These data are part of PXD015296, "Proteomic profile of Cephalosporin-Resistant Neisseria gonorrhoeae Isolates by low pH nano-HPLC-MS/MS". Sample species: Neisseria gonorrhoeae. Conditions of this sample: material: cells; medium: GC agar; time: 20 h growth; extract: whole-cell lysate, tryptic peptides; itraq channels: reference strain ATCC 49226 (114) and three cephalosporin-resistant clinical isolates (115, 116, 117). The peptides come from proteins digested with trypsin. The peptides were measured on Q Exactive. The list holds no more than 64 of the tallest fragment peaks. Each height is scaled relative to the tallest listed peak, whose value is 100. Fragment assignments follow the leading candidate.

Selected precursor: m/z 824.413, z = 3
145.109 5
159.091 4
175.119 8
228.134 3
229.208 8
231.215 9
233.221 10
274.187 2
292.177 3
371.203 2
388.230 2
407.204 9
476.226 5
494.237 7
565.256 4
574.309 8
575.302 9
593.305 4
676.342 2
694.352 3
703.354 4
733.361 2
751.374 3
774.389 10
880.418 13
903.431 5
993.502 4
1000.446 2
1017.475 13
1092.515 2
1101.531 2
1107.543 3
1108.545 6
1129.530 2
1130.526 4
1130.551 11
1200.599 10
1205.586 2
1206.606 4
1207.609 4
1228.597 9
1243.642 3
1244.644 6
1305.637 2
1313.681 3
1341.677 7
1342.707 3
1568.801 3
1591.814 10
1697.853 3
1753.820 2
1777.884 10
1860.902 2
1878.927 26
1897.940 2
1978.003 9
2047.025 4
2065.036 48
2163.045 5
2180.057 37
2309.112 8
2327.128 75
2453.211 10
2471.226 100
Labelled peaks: no ion series assigned
Candidates: unassigned
Measured neutral mass: 2470.217 Da